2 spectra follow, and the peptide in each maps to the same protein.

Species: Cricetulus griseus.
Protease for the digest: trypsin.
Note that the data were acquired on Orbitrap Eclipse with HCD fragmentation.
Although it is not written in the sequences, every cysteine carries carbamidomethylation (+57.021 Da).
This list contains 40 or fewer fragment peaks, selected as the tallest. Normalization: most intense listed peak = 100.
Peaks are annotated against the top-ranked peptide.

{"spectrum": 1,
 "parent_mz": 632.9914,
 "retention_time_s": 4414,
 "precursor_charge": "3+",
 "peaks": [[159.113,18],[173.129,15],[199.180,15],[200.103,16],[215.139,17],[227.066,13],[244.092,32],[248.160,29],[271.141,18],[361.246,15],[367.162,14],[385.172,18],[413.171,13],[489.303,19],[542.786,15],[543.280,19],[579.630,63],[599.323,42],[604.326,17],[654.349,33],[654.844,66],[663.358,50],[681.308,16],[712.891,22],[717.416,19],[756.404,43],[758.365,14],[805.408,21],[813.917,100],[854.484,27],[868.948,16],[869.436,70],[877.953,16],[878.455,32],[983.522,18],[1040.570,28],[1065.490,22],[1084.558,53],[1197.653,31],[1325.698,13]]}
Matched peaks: y2 +TK at 248.160, y3 +L at 361.246, y4 +Q at 489.303, y5 +D at 604.326, y6 +L at 717.416, y7 +H at 854.484, y8 +E at 983.522, y9 +T at 1084.558, y9^2 at 542.786, y10 +L at 1197.653, y10^2 at 599.323, y11 +Q at 1325.698, y11^2 at 663.358, y12^2 +V at 712.891, y13^2 +S at 756.404, y14^2 +D at 813.917, y15^2 +Q at 877.953, b3 +AAQ at 271.141, y11-H2O^2 at 654.349, y11-NH3^2 at 654.844, y14-NH3^2 at 805.408, y15-H2O^2 at 868.948, y15-NH3^2 at 869.436, internal AQ at 200.103, internal LT at 215.139, internal QD at 244.092, y15^2 iso1 at 878.455
Candidate: AAQDSVQLTEHLDQLTK (0.99)

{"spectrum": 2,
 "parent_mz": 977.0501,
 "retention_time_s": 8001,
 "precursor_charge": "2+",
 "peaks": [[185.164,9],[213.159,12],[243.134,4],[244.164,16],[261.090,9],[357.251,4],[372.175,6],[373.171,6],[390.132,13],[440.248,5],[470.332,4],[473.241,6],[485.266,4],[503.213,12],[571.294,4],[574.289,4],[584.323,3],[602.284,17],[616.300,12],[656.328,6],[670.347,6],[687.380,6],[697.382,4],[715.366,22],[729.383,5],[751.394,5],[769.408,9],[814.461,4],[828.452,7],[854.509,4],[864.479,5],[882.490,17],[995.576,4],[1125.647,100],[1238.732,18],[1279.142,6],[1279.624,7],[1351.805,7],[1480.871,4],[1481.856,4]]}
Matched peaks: y2 +PK at 244.164, y3 +L at 357.251, y4 +L at 470.332, y7 +QTD at 814.461, y10 +PTL at 1125.647, y11 +L at 1238.732, y12 +L at 1351.805, b2 +LV at 213.159, b4 +ME at 473.241, b5 +E at 602.284, b6 +L at 715.366, b7 +L at 828.452, a2 at 185.164, a5 at 574.289, internal EL at 243.134, internal ME at 261.090, internal EEL at 372.175, internal MEE at 390.132, internal PTLQ at 440.248, internal MEEL at 503.213, internal PTLQTD at 656.328
Candidate: LVMEELLPTLQTDLLPK (0.99)

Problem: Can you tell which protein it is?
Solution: Niban apoptosis regulator 1 (Niban1, G3H9S0).

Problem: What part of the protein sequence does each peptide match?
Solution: LVMEELLPTLQTDLLPK (243-259), AAQDSVQLTEHLDQLTK (381-397).

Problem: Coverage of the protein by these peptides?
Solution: That is 34 of 930 residues, so 4%.